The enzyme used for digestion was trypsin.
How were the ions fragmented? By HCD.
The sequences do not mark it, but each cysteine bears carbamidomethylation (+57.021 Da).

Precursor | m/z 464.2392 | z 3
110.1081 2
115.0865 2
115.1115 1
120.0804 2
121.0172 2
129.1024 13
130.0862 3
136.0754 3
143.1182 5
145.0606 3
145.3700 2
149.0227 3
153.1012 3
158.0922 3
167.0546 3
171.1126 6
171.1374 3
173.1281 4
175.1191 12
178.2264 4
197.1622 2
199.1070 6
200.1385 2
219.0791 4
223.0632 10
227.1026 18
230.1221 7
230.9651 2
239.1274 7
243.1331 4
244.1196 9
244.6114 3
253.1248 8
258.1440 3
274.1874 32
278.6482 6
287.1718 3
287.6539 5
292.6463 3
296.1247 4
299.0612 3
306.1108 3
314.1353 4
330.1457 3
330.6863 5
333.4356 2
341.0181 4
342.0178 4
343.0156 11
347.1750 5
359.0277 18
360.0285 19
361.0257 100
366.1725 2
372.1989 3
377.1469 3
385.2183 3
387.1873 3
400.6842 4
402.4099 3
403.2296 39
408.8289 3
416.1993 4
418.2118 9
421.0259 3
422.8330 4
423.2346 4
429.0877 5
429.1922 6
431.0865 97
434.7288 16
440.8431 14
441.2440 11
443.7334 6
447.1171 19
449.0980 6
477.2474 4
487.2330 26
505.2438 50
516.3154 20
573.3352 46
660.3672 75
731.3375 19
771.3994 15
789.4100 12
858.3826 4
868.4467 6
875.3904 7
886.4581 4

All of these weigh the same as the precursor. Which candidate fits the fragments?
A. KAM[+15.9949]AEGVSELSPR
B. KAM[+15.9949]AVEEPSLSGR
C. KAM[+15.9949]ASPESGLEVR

Candidate C: KAM[+15.9949]ASPESGLEVR.

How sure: confident, 99%
Annotation: int GL-CO (143.1182), int SG (145.0606), y1-NH3 (158.0922), int GL (171.1126), y1 (175.1191), int PE-CO (199.1070), b2 (200.1385), int AM[+15.9949] (219.0791), int PE (227.1026), int LE (243.1331), b5-H2O++ (244.1196), b5-NH3++ (244.6114), b5++ (253.1248), int SGL (258.1440), y2 (274.1874), y5++ (287.1718), b6-H2O++ (292.6463), int SPE-H2O (296.1247), int M[+15.9949]AS (306.1108), int SPE (314.1353), b3-NH3 (330.1457), y6++ (330.6863), b3 (347.1750), b7++ (366.1725), int AM[+15.9949]AS (377.1469), y3-H2O (385.2183), int ESGL (387.1873), b8-H2O++ (400.6842), y3 (403.2296), b4 (418.2118), b9-H2O++ (429.1922), y8-H2O++ (434.7288), b5-CH4SO (441.2440), y8++ (443.7334), a5 (477.2474), b5-H2O (487.2330), b5 (505.2438), y4 (516.3154), y5 (573.3352), y6 (660.3672), b7 (731.3375), y7-H2O (771.3994), y7 (789.4100), y8-H2O (868.4467), b9 (875.3904), y8 (886.4581)